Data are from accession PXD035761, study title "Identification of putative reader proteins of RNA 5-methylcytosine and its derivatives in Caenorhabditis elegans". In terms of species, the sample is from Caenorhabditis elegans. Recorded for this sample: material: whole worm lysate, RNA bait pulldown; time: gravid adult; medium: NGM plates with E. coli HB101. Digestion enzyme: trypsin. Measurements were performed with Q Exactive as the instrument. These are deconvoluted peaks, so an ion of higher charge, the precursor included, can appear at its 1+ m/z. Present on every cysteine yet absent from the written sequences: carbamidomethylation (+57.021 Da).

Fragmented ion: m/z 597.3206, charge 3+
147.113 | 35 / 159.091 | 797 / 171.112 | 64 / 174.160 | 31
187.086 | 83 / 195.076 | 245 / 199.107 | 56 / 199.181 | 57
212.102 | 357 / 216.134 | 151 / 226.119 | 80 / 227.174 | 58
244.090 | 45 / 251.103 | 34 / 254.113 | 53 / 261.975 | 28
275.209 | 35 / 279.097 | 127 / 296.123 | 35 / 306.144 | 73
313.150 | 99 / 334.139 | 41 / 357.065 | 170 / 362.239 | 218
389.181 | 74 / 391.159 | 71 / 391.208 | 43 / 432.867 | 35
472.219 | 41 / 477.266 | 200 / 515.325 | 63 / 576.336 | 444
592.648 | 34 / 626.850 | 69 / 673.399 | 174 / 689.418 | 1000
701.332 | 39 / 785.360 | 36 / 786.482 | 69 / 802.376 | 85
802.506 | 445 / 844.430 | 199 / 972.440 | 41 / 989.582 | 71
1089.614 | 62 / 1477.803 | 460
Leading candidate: NPTPGAYTWILVDSKK
Match confidence: 0.99
Not ruled out: nothing close
Modifications: none | Formula: C83H128N20O24 | Calculated monoisotopic mass: 1788.9410 Da | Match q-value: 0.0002 | Taxon: Caenorhabditis elegans | Measured neutral mass: 1788.940 Da
Peaks accounted for: y1 = 147.113; immonium W = 159.091; internal PT-CO = 171.112; b2-NH3 = 195.076; internal PT = 199.107; internal IL-CO = 199.181; b2 = 212.102; internal SK = 216.134; internal PGA = 226.119; internal IL = 227.174; y2 = 275.209; b3-NH3 = 296.123; b3 = 313.150; y3 = 362.239; internal PGAY = 389.181; y4 = 477.266; y5 = 576.336; y10²⁺ = 626.850; y6 = 689.418; b7 = 701.332; b8 = 802.376; y7 = 802.506; y9 = 1089.614; y13 = 1477.803